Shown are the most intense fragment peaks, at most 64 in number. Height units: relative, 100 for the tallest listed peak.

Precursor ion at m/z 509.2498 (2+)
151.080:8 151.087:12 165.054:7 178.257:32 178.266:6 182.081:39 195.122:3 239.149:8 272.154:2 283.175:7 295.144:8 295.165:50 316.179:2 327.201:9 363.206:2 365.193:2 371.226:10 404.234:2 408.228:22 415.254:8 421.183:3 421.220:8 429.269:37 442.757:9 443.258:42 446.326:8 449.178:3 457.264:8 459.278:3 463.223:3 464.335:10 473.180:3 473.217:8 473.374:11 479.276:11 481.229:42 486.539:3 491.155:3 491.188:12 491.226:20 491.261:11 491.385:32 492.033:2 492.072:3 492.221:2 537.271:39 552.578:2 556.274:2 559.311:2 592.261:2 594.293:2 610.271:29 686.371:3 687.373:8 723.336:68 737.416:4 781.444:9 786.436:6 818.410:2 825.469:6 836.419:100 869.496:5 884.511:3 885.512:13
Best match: FFIEGELY
Match confidence: 99%
Modifications: none | Mass error: -0.4 ppm | Bond coverage: 6 of 7 | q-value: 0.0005 | Neutral mass: 1016.485 Da | Order taken from the database: none
Peak identities:
151.080 8 ?
151.087 12 ?
165.054 7 ?
178.257 32 ?
178.266 6 ?
182.081 39 y1
195.122 3 ?
239.149 8 ?
272.154 2 ?
283.175 7 ?
295.144 8 b2
295.165 50 y2
316.179 2 ?
327.201 9 ?
363.206 2 ?
365.193 2 ?
371.226 10 ?
404.234 2 ?
408.228 22 b3
415.254 8 ?
421.183 3 ?
421.220 8 ?
429.269 37 ?
442.757 9 ?
443.258 42 ?
446.326 8 ?
449.178 3 ?
457.264 8 ?
459.278 3 ?
463.223 3 y4-H2O
464.335 10 ?
473.180 3 ?
473.217 8 ?
473.374 11 ?
479.276 11 ?
481.229 42 y4
486.539 3 ?
491.155 3 ?
491.188 12 ?
491.226 20 ?
491.261 11 ?
491.385 32 ?
492.033 2 ?
492.072 3 ?
492.221 2 ?
537.271 39 b4
552.578 2 ?
556.274 2 ?
559.311 2 ?
592.261 2 y5-H2O
594.293 2 b5
610.271 29 y5
686.371 3 ?
687.373 8 ?
723.336 68 b6
737.416 4 ?
781.444 9 ?
786.436 6 ?
818.410 2 b7-H2O
825.469 6 ?
836.419 100 b7
869.496 5 ?
884.511 3 ?
885.512 13 ?

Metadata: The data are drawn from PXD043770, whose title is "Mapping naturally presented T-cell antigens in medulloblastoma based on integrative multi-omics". The sample derives from Homo sapiens. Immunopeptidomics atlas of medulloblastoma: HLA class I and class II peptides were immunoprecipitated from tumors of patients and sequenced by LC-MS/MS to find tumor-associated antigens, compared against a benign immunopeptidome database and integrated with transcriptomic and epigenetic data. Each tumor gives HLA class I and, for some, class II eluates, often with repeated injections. Sample conditions: material: brain tumor tissue; clinical group: medulloblastoma; extract: HLA class I immunoprecipitation (W6/32). No protease was added before measurement. Instrument: Orbitrap Fusion Lumos (fragmentation by CID).